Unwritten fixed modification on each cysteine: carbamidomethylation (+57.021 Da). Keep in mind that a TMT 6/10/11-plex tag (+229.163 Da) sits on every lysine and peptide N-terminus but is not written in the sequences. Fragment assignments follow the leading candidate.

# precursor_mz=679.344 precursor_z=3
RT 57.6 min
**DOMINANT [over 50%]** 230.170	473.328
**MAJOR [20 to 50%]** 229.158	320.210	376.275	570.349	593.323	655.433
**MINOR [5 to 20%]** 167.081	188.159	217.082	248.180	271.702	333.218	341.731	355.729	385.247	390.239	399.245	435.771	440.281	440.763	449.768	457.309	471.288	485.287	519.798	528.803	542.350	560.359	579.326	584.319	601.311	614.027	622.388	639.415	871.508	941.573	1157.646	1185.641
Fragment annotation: y1 +K 376.275 | y2 +P 473.328 | b2 +AR 457.309 | b2++ 229.158 | y3-H3PO4 542.350 | y4-H3PO4 655.433 | y6-H3PO4 871.508 | b2-NH3 440.281 | b4-H3PO4 639.415 | b4-H3PO4++ 320.210 | b5-H3PO4++ 355.729 | b6-H3PO4++ 399.245 | b7-H3PO4++ 449.768 | b8-H3PO4++ 485.287 | b9-H3PO4++ 528.803 | b10-H3PO4 1185.641 | b10-H3PO4++ 593.323 | internal-SE 217.082 | whole tag 230.170
Hits:
* ARLS(ph)ASTASELS(ph)PK 99%
Modifications: phosphorylation on S4 and phosphorylation on S12
Matched intensity: 65%
Cleavages seen: 3 of 13
Organism: Homo sapiens
Neutral mass: 2035.010 Da

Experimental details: The sample comes from Homo sapiens. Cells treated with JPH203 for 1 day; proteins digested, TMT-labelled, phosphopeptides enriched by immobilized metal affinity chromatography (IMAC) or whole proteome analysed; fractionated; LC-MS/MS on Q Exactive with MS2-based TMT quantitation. Sample conditions: strain: KKU-213; material: biliary tract cancer cells; extract: IMAC phosphopeptide enrichment. Protease used: trypsin. The mass spectrometer was Q Exactive.